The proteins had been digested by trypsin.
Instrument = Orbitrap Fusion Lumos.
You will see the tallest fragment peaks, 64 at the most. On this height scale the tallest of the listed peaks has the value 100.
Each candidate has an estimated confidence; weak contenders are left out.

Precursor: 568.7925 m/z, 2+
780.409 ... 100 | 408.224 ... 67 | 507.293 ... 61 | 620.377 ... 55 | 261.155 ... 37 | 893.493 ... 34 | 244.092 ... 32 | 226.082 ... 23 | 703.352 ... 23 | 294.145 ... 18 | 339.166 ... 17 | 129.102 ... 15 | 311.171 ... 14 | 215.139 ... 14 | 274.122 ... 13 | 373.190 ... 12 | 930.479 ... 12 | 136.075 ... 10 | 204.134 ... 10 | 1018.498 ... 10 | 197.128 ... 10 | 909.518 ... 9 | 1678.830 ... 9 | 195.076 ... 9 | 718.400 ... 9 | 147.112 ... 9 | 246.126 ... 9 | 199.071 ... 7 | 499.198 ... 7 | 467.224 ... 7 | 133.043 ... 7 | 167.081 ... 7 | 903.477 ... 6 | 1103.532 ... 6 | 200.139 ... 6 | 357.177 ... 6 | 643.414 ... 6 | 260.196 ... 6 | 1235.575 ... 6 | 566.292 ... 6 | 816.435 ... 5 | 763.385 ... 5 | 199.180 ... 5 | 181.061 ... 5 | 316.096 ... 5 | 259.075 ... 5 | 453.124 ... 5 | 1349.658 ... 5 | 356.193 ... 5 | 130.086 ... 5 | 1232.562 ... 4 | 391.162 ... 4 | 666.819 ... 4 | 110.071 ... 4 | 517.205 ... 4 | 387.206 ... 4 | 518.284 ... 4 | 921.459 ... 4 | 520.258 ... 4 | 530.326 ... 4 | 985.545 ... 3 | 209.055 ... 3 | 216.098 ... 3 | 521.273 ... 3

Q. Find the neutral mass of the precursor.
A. Result 1135.570 Da; calc: (m/z − 1.00728) × 2.

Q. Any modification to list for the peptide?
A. Yes, as follows: carbamidomethylation on C4.

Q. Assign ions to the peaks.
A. 147.112 -> y1+ +K, 204.134 -> y2+ +G, 261.155 -> y3+ +G, 408.224 -> y4+ +F, 507.293 -> y5+ +V, 620.377 -> y6+ +I, 780.409 -> y7+ +C(+57.02), 893.493 -> y8+ +I, 244.092 -> b2+ +EN, 357.177 -> b3+ +I, 517.205 -> b4+ +C(+57.02), 129.102 -> y1-H2O+, 130.086 -> y1-NH3+, 763.385 -> y7-NH3+, 226.082 -> b2-H2O+, 339.166 -> b3-H2O+, 499.198 -> b4-H2O+, 216.098 -> a2+, 246.126 -> internal IC(+57.02)-CO, 274.122 -> internal IC(+57.02), 373.190 -> internal C(+57.02)IV, 387.206 -> internal IC(+57.02)I, 520.258 -> internal C(+57.02)IVF, 133.043 -> imm. C(cam)

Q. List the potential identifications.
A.
- ENIC(+57.02)IVFGGK (99%)